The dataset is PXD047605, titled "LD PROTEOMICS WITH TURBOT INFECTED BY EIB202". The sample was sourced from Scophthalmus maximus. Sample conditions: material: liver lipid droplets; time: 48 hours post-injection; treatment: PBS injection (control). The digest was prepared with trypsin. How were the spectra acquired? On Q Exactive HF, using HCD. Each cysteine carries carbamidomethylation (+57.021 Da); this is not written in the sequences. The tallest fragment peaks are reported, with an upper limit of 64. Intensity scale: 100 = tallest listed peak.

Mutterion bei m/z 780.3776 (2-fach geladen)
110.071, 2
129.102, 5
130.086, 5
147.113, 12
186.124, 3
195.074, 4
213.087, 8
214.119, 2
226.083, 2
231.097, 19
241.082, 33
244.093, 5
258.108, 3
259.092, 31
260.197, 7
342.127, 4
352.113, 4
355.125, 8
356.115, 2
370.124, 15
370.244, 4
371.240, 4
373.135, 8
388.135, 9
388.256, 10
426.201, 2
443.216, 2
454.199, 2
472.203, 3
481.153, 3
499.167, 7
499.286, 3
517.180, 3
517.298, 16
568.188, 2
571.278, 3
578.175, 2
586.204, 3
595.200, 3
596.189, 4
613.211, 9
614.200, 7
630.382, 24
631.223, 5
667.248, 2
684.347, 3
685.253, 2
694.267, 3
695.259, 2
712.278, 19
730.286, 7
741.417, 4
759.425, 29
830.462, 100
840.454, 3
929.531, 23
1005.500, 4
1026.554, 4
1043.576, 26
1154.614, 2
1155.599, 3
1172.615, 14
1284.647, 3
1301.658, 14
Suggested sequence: EEEENVAELEQLK (0.99)
Modifications: none
Error: +2.8 ppm
Share of listed intensity explained: 87%
Cleavages seen: 11 of 12
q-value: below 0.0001
Residues the ladder does not order: none
Annotation: 147.113 = y1, 260.197 = y2, 388.256 = y3, 517.298 = y4, 630.382 = y5, 759.425 = y6, 830.462 = y7, 929.531 = y8, 1043.576 = y9, 1172.615 = y10, 1301.658 = y11, 259.092 = b2, 388.135 = b3, 517.180 = b4, 631.223 = b5, 730.286 = b6, 129.102 = y1-H2O, 130.086 = y1-NH3, 370.244 = y3-H2O, 499.286 = y4-H2O, 741.417 = y6-H2O, 1026.554 = y9-NH3, 1154.614 = y10-H2O, 1155.599 = y10-NH3, 241.082 = b2-H2O, 370.124 = b3-H2O, 499.167 = b4-H2O, 613.211 = b5-H2O, 614.200 = b5-NH3, 712.278 = b6-H2O, 231.097 = a2, 186.124 = int(NV-CO), 214.119 = int(NV), 226.083 = int(EN-H2O), 244.093 = int(EN), 258.108 = int(EQ), 355.125 = int(EEN-H2O), 373.135 = int(EEN), 443.216 = int(AELE), 472.203 = int(EENV)